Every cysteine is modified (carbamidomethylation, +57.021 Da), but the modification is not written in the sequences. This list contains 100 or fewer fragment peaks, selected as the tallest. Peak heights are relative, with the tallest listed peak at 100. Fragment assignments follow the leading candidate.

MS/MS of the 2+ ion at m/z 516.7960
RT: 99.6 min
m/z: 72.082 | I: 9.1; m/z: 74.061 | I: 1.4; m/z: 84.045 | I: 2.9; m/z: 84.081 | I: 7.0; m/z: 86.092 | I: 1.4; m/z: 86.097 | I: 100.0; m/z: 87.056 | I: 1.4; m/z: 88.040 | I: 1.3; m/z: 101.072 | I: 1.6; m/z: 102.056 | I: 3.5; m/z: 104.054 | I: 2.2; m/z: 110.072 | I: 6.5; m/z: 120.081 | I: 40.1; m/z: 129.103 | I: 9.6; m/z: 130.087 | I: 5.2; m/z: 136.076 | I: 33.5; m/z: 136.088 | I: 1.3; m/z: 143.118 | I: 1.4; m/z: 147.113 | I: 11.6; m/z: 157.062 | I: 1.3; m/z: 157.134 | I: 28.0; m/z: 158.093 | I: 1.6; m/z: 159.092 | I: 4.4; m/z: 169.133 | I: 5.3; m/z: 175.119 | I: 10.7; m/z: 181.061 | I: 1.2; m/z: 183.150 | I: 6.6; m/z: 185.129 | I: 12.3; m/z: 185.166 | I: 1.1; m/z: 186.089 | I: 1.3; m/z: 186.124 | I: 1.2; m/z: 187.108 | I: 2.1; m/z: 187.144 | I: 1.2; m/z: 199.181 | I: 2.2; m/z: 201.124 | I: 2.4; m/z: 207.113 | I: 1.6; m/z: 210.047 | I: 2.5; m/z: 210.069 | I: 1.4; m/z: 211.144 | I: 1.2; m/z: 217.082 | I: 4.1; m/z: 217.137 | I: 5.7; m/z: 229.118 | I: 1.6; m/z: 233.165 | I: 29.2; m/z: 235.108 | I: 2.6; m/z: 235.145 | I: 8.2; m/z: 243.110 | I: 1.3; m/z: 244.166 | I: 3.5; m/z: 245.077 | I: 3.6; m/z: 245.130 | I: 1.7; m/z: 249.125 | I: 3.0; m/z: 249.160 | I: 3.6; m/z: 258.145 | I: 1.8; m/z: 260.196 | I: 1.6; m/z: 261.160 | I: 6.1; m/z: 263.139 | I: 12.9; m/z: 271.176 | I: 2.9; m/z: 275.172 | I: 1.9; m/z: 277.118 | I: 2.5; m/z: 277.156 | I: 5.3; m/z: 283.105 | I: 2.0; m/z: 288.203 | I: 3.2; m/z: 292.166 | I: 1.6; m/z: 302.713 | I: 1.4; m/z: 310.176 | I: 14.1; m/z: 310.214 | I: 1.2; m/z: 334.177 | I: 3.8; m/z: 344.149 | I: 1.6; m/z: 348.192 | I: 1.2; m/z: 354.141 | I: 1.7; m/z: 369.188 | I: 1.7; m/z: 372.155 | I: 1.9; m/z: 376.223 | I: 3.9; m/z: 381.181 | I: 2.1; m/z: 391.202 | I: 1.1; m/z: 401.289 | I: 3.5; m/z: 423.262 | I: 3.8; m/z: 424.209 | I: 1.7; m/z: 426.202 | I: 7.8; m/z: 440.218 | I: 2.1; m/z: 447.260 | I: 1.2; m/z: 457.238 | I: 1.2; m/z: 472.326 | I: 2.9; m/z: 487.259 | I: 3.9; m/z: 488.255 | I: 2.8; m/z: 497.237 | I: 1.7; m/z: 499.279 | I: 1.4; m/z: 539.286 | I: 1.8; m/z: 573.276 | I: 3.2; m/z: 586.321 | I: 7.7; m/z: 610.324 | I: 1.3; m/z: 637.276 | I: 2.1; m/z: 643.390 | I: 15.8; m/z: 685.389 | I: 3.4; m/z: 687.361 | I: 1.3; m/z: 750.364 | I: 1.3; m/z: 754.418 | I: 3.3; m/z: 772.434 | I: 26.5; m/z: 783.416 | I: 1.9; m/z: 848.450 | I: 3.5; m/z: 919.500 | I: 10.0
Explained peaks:
ion	m/z
y1 +K	147.11
y2 +Y	310.18
y3 +L	423.26
y4 +Y	586.32
y5 +V	685.39
y6 +Y	848.45
y7 +A	919.50
b2 +LA	185.13
b3 +Y	348.19
b4 +V	447.26
b5 +Y	610.32
y1-H2O	129.10
y1-NH3	130.09
y2-H2O	292.17
a2	157.13
int. AY-CO	207.11
int. AY	235.11
int. YV-CO	235.15
int. YL-CO	249.16
int. YV	263.14
int. YL	277.16
int. AYV	334.18
int. VYL	376.22
int. YVY	426.20
int. YLY	440.22
int. AYVY	497.24
int. YVYL	539.29
imm V	72.08
imm K-NH3	84.08
imm L/I	86.10
imm Y	136.08
Leading candidate: LAYVYLYK
Certainty: good
PTMs: none; Elemental formula: C53H77N9O12; Calculated mass: 1031.5692 Da; Intensity explained: 54%; Source protein: Ubiquitin carboxyl-terminal hydrolase (usp-5, A0A8D9I6U5); Protein's organism: Caenorhabditis elegans; Precursor neutral mass: 1031.577 Da

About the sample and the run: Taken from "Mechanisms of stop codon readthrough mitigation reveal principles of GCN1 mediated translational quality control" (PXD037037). Organisms in this study: Caenorhabditis elegans and Homo sapiens. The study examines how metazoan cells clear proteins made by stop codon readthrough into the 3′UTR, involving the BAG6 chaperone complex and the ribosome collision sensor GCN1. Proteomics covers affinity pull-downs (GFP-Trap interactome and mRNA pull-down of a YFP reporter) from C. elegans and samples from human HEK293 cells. The protein sample was treated with trypsin for digestion. The instrument in this experiment was Q Exactive HF; ions were fragmented by HCD.